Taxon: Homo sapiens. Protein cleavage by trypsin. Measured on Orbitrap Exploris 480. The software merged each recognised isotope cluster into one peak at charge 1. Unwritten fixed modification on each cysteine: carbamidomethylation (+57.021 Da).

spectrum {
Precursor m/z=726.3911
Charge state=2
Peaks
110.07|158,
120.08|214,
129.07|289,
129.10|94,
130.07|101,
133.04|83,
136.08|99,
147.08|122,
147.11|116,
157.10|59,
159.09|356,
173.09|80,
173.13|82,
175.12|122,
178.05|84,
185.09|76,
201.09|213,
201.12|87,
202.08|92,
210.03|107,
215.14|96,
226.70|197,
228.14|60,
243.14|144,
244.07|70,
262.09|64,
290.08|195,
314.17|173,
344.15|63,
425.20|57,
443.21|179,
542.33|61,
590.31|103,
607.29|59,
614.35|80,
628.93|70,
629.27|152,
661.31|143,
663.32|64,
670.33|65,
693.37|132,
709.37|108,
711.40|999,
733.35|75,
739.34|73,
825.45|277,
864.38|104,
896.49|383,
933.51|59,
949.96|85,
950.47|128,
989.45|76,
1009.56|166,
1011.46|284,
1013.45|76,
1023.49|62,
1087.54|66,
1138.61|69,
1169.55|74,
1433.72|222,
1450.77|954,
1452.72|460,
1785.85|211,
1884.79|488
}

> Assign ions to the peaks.
147.11 y1; 614.35 y5; 711.40 y6; 825.45 y7; 896.49 y8; 1009.56 y9; 1138.61 y10; 201.09 b2; 314.17 b3; 443.21 b4; 129.10 y1-H2O; 425.20 b4-H2O; 173.09 a2

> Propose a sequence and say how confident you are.
#1 AELEIANPPELQK, probability 99%

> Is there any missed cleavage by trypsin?
None present.

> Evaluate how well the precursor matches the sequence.
The calculated m/z is 726.3907, so the error is +0.6 ppm.

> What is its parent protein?
Lysine-specific demethylase 3A (KDM3A, Q9Y4C1), residues 426 to 438.